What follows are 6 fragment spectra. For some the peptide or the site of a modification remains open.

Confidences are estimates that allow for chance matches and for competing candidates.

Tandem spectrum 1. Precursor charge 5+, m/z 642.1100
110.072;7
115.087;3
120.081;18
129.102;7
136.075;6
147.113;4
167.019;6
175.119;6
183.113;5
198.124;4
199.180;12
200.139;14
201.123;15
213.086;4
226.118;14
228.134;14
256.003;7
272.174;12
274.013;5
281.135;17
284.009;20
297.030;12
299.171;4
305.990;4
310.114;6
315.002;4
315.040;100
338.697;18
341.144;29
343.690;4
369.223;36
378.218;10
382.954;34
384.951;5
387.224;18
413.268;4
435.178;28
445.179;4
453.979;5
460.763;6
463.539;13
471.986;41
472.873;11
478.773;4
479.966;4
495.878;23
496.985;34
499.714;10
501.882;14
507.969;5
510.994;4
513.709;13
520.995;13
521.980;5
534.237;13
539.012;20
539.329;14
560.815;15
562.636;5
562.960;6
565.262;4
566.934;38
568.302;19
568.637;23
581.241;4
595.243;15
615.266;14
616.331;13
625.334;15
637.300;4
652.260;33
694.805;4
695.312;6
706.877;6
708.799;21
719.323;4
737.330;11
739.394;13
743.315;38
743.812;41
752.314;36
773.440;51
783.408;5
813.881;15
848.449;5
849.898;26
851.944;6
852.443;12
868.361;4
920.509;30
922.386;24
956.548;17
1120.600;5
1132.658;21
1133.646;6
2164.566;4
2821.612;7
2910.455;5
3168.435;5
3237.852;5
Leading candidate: HGDQHEGQHYNISPQDLETVFPHGLPPR picked at isotope +1
How sure: 0.90
Next best: none
Monoisotopic mass: 3204.5126 Da; Protein match: Small ribosomal subunit protein mS29 (DAP3, P51398); Residues: 59-86; Precursor neutral mass: 3205.514 Da (M+1 peak)
Assignments:
773.440,y7
743.812,b13-NH3^2
743.315,b13-H2O^2
369.223,y3
752.314,b13^2
652.260,b11^2
920.509,y8
341.144,internal PQD
435.178,b11^3
922.386,b16^2
568.637,y15^3 iso1
708.799,b12^2
568.302,y15^3
338.697,y6^2
387.224,y7^2
120.081,immonium F
625.334,y11^2
201.123,internal IS
595.243,b10^2
560.815,y10^2
200.139,internal NI-CO
226.118,internal PQ
615.266,b16^3
228.134,internal NI
539.329,y5
501.882,b13^3
616.331,y11-H2O^2
534.237,b14^3
513.709,b9^2
739.394,y13^2
852.443,y15^2 iso1
272.174,y2
472.873,b12^3
110.072,immonium H
851.944,y15^2
136.075,immonium Y
175.119,y1
460.763,y8^2
310.114,b3
183.113,internal IS-H2O
445.179,b8^2
198.124,internal PQ-CO

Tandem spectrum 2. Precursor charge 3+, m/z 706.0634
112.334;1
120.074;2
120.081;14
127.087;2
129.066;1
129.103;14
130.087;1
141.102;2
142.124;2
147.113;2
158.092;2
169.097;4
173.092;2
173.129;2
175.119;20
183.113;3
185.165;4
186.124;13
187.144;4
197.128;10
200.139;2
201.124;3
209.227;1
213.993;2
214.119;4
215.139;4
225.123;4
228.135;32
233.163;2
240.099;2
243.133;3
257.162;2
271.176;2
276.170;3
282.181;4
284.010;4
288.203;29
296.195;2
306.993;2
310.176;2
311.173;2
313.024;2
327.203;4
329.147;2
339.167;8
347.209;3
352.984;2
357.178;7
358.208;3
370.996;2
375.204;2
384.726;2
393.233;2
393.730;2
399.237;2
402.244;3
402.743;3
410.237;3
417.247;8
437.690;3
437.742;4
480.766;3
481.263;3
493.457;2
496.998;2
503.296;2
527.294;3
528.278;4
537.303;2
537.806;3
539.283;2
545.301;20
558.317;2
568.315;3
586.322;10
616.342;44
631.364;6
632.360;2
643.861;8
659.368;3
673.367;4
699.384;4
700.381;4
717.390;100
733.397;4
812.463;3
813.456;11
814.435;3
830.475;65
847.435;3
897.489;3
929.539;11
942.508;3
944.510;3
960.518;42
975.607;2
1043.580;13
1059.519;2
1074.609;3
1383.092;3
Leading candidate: GGLFKQSIEINVITAQELR
How sure: 0.99
Next best: none
Monoisotopic mass: 2115.1688 Da; Mass error: -0.2 ppm; Protein match: Purine nucleoside phosphorylase LACC1 (LACC1, Q8IV20); Residues: 140-158; Precursor neutral mass: 2115.168 Da
Assignments:
717.390,y6
830.475,y7
616.342,y5
960.518,b9
228.135,b3
288.203,y2
175.119,y1
545.301,y4
120.081,immonium F
186.124,internal NV-CO
1043.580,y9
813.456,b8-H2O
929.539,y8
197.128,internal IT-H2O
339.167,internal EIN-H2O
643.861,b12^2
417.247,y3
357.178,internal EIN
631.364,b6
700.381,precursor-NH3^3
214.119,internal NV
215.139,internal IT
528.278,y4-NH3
699.384,y6-H2O
187.144,internal IT-CO
225.123,internal IE-H2O
327.203,internal INV
201.124,internal SI
942.508,b9-H2O
527.294,y4-H2O
276.170,internal FK
243.133,internal IE
183.113,internal SI-H2O
347.209,a4
812.463,y7-H2O
481.263,b9^2 iso1
814.435,b8-NH3
480.766,b9^2
329.147,internal AQE
503.296,b5
173.129,internal SI-CO
271.176,y2-NH3
399.237,y3-H2O
375.204,b4
537.303,b10^2
200.139,a3
257.162,internal KQ
158.092,y1-NH3
173.092,internal TA

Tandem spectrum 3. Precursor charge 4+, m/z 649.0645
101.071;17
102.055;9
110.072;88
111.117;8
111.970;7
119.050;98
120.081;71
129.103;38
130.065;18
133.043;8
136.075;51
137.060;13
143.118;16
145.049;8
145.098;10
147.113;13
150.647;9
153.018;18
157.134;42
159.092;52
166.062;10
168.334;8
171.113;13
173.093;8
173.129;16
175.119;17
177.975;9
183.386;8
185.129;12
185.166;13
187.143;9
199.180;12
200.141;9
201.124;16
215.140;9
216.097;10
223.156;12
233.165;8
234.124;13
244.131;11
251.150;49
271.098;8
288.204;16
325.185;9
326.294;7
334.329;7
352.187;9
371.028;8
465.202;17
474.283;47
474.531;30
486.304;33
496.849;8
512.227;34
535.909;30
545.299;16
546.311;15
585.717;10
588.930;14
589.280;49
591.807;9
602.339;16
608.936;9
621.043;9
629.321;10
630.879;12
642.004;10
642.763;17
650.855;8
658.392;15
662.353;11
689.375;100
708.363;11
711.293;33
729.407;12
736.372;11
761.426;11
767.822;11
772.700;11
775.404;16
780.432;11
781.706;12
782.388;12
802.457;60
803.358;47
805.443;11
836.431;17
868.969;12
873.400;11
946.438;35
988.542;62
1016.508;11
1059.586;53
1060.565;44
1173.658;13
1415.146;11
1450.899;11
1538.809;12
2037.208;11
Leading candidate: LHSNHLFC(+57.02)DC(+57.02)HLAWLSQWLR
How sure: 0.99
Next best: none
Monoisotopic mass: 2592.2267 Da; Mass error: +0.9 ppm; Protein match: Slit homolog 1 protein (SLIT1, O75093); Residues: 212-231; Precursor neutral mass: 2592.229 Da
Assignments:
689.375,y5
110.072,immonium H
120.081,immonium F
988.542,y7
802.457,y6
1059.586,y8
159.092,immonium W
251.150,b2
589.280,b5
474.283,y3
803.358,b13^2
157.134,internal LA-CO
946.438,y14^2
512.227,b12^3
711.293,b11^2
474.531,b11^3
535.909,b13^3
175.119,y1
642.763,b10^2
101.071,immonium Q
288.204,y2
173.129,internal LS-CO
201.124,internal LS
602.339,y4
223.156,a2
185.129,internal LA
781.706,y18^3
216.097,internal SQ
133.043,immonium C(cam)

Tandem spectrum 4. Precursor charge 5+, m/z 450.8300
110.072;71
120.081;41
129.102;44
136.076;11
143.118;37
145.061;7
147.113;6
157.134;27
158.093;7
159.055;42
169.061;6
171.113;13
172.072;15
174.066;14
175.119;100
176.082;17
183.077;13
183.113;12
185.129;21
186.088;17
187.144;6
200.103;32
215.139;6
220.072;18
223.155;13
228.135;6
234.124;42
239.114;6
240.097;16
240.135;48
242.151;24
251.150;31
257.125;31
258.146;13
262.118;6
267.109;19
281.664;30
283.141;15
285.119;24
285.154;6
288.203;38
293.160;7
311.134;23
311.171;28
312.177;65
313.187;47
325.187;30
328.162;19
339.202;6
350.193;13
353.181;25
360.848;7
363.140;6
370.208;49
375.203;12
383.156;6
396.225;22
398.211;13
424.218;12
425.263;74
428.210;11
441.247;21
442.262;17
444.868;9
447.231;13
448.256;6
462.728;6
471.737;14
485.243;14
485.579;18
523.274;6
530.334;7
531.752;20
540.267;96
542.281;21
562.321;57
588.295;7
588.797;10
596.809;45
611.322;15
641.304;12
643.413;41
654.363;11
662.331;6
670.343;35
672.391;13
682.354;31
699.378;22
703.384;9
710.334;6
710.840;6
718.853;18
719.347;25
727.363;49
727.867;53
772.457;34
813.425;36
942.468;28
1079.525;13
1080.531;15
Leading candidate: IAQGAAN(+0.98)GINFLHENHHIHR
How sure: 0.90
Next best: IAQGAANGIN(+0.98)FLHENHHIHR, 0.05
Too few site-determining ions to place the modification firmly.
Monoisotopic mass: 2249.1202 Da; Mass error: -2.9 ppm; Protein match: Interleukin-1 receptor-associated kinase 4 (IRAK4, Q9NWZ3); Residues: 291-310; Precursor neutral mass: 2249.114 Da
Assignments, assuming the first:
175.119,y1
540.267,y8^2
425.263,y3
110.072,immonium H
312.177,y2
562.321,y4
727.867,y11^2 iso1
370.208,b4
727.363,y11^2
313.187,b3
596.809,y9^2
234.124,internal NF-CO
120.081,immonium F
143.118,internal GI-CO
813.425,y6
670.343,y10^2
200.103,internal AQ
251.150,internal LH
682.354,y5-NH3
257.125,internal AQG
281.664,y4^2
942.468,y7
157.134,a2
353.181,b4-NH3
699.378,y5
441.247,b5
185.129,b2
531.752,y8-NH3^2
328.162,internal AQGA
267.109,internal HE
485.579,y11^3 iso1
718.853,y11-NH3^2
186.088,internal QG
1080.531,y8 iso1
485.243,y11^3
471.737,y7^2
223.155,internal LH-CO
398.211,y9^3
171.113,internal GI
447.231,y10^3
350.193,y5^2
1079.525,y8
424.218,b5-NH3
375.203,internal INF
588.295,y9-NH3^2
158.093,y1-NH3
285.154,internal GIN
239.114,internal HE-CO
228.135,internal IN
462.728,y7-H2O^2
262.118,internal NF

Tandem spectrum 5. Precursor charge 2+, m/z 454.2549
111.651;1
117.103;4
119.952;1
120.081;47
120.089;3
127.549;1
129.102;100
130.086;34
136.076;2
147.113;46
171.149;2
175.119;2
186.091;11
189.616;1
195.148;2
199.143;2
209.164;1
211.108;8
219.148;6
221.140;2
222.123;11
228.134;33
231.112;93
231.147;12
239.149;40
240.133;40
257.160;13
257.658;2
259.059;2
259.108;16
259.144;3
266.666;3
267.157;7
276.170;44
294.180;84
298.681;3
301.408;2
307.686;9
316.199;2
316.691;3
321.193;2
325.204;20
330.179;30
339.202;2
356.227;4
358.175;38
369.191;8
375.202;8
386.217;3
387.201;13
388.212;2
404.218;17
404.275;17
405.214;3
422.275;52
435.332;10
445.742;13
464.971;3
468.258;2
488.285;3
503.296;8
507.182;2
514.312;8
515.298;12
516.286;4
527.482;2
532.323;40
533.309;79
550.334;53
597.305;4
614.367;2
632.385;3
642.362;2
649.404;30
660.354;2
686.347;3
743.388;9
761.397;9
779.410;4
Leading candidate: (-17.03)-QFVQKFK
How sure: 0.98
Next best: none
Monoisotopic mass: 906.4963 Da; Mass error: -1.2 ppm; Protein match: Polyprenol dehydrogenase (DHRSX, Q8N5I4); Residues: 111-117; Precursor neutral mass: 906.495 Da
Assignments:
129.102,y1-H2O
231.112,a2
294.180,y2
533.309,y4-NH3
550.334,y4
422.275,y3
120.081,immonium F
147.113,y1
276.170,y2-H2O
532.323,y4-H2O
358.175,b3
130.086,y1-NH3
228.134,internal VQ
330.179,a3
649.404,y5
325.204,y5^2
259.108,b2
257.160,internal QK
445.742,precursor-NH3^2
761.397,b6
743.388,b6-H2O
375.202,internal FVQ
503.296,internal FVQK
267.157,y4-NH3^2
597.305,b5-NH3
356.227,internal VQK
316.691,y5-NH3^2

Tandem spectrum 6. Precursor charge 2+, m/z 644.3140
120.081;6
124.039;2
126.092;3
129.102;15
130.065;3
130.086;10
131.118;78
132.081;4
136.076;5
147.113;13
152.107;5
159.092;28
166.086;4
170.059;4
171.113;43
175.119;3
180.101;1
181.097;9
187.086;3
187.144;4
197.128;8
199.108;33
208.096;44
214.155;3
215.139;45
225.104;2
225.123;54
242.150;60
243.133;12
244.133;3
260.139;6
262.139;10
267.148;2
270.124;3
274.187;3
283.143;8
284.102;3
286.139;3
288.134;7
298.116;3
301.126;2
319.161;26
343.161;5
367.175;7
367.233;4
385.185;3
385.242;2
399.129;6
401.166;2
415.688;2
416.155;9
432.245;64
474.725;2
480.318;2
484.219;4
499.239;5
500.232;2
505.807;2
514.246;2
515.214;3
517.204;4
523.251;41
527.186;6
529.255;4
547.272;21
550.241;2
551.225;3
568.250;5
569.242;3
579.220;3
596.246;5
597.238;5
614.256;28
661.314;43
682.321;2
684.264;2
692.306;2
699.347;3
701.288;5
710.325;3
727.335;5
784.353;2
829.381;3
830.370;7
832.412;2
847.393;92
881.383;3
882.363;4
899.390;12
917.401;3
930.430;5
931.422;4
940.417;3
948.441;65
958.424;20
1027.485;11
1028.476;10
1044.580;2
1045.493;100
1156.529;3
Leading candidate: LQ(+0.98)PTWNDLGDK
How sure: 0.80
Next best: LQPTWNDLGDK picked at isotope +1, 0.15
The extra dalton could be deamidation or an isotope peak.
Protein match: Thioredoxin domain-containing protein 5 (TXNDC5, Q8NBS9); Residues: 95-105; Precursor neutral mass: 1286.613 Da
Assignments, assuming the first:
1045.493,y9
847.393,y7
948.441,y8
432.245,y4
225.123,b2-H2O
215.139,a2
661.314,y6
171.113,internal LG
523.251,y9^2
199.108,internal PT
614.256,internal PTWND
159.092,immonium W
319.161,y3
547.272,y5
129.102,y1-H2O
147.113,y1
243.133,b2
1027.485,y9-H2O
1028.476,y9-NH3
262.139,y2
130.086,y1-NH3
416.155,internal WND
181.097,internal PT-H2O
367.175,internal PTW-H2O
830.370,y7-NH3
288.134,internal TW
260.139,internal TW-CO
930.430,y8-H2O
343.161,internal NDL
517.204,internal TWND
931.422,y8-NH3
829.381,y7-H2O
270.124,internal TW-H2O
1156.529,y10-H2O
385.185,internal PTW
286.139,internal DLG
514.246,y9-H2O^2
474.725,y8^2
401.166,internal DLGD
415.688,y7-NH3^2

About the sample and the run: The sample originates from Homo sapiens. Cleaved with trypsin. Fragmentation type: HCD.